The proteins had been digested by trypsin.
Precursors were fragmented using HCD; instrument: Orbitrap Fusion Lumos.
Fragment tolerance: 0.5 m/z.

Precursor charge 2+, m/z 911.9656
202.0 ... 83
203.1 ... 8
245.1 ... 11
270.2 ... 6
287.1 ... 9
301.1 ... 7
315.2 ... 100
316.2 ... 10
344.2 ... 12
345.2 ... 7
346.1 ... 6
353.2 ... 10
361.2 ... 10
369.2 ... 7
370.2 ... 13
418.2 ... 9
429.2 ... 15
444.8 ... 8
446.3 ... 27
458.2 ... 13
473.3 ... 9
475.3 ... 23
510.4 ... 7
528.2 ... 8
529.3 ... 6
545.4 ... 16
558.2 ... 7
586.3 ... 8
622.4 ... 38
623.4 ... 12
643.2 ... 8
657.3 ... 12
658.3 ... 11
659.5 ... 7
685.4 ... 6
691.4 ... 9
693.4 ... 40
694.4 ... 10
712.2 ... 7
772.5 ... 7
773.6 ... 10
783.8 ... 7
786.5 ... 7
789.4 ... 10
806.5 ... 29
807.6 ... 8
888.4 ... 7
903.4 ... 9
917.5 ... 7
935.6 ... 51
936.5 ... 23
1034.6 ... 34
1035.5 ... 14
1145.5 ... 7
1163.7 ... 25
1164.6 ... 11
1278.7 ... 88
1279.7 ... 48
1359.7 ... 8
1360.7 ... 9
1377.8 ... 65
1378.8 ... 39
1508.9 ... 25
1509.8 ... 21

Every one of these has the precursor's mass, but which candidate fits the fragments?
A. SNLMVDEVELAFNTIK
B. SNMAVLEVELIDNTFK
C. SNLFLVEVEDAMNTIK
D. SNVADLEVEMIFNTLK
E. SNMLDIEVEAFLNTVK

Answer: A, SNLMVDEVELAFNTIK. Matched b and y ions per candidate: 17 for A, 1 for B, 6 for C, 5 for D and 4 for E.

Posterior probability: 0.99
Explained peaks:
m/z 315.2: b3
m/z 1278.7: y11
m/z 202.0: b2
m/z 1377.8: y12
m/z 935.6: y8
m/z 1279.7: y11 isotope
m/z 693.4: y6
m/z 1378.8: y12 isotope
m/z 622.4: y5
m/z 1034.6: y9
m/z 806.5: y7
m/z 446.3: b4
m/z 1163.7: y10
m/z 1508.9: y13
m/z 475.3: y4
m/z 936.5: y8 isotope
m/z 1509.8: y13 isotope
m/z 545.4: b5
m/z 429.2: b4-NH3
m/z 1035.5: y9 isotope
m/z 458.2: y4-NH3
m/z 623.4: y5 isotope
m/z 1164.6: y10 isotope
m/z 694.4: y6 isotope
m/z 361.2: y3
m/z 789.4: b7
m/z 418.2: a4
m/z 1360.7: y12-NH3
m/z 287.1: a3
m/z 807.6: y7 isotope
m/z 1359.7: y12-H2O
m/z 643.2: b6-NH3
m/z 528.2: b5-NH3
m/z 772.5: b7-NH3
m/z 888.4: b8
m/z 1145.5: y10-H2O
m/z 917.5: y8-H2O